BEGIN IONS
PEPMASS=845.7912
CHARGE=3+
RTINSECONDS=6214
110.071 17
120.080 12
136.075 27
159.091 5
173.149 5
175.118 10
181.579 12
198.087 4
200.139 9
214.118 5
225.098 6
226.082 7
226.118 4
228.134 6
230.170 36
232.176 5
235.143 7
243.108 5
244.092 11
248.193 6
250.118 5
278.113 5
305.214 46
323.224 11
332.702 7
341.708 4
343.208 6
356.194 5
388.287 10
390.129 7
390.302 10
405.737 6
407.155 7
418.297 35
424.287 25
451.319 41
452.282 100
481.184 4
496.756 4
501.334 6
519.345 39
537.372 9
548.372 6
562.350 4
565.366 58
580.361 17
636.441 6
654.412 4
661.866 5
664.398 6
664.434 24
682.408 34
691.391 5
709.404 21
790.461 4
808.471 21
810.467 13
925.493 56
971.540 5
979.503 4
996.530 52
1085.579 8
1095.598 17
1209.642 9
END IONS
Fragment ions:
451.319,y1 +K[+304.2071]
580.361,y2 +E
709.404,y3 +E
808.471,y4 +V
971.540,y5 +Y
1085.579,y6 +N
418.297,b1 +[+304.2071]-L
519.345,b2 +T
682.408,b3 +Y
810.467,b4 +Q
925.493,b5 +D
996.530,b6 +A
1095.598,b7 +V
1209.642,b8 +N
562.350,y2-H2O
691.391,y3-H2O
790.461,y4-H2O
501.334,b2-H2O
664.398,b3-H2O
979.503,b6-NH3
390.302,a1
654.412,a3
200.139,int NL-CO
214.118,int VN
228.134,int NL
243.108,int QN
244.092,int QD
250.118,int NY-CO
278.113,int NY
356.194,int NLQ
407.155,int YQD
136.075,Imm-Y
305.214,tag ion
Top hit: [+304.2071]-LTYQDAVNLQNYVEEK[+304.2071] - near certain
PTMs: a TMTpro tag on the N-terminus and a TMTpro tag on K16; Mass error: +0.2 ppm; Matched intensity: 56%; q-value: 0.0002; Taxon: Mus musculus; Precursor neutral mass: 2534.352 Da; Order taken from the database: L9-Q10

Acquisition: In terms of species, the sample is from Mus musculus. Recorded for this sample: material: chondrocytes; extract: total protein (unenriched); fraction: 03. The digestion used trypsin. The spectra were recorded on Orbitrap Fusion Lumos.